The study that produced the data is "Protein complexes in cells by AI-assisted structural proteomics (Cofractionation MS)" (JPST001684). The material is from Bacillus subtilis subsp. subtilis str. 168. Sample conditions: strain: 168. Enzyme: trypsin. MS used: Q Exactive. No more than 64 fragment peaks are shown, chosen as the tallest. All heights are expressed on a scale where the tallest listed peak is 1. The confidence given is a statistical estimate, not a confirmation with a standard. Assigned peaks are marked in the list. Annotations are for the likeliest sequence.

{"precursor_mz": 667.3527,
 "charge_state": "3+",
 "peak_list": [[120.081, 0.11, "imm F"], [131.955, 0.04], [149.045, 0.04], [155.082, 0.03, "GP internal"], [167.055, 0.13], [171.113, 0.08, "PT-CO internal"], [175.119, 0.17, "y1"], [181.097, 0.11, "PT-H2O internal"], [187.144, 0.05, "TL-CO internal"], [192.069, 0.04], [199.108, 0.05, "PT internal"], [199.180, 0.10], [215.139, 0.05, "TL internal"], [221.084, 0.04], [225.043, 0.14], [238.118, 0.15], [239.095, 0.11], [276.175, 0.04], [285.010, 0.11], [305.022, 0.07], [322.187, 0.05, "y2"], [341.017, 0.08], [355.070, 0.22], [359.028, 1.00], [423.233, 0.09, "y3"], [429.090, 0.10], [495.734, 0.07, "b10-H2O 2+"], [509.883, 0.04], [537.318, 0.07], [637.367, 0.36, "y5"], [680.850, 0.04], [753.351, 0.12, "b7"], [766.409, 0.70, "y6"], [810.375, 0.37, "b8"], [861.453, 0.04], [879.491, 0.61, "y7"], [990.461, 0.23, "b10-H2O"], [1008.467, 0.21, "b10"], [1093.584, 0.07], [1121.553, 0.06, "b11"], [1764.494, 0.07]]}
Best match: ERAIN(-nh3)GEGPTLIETLTFR
Estimated probability: 0.65
Other possibilities: another sequence or form (0.35)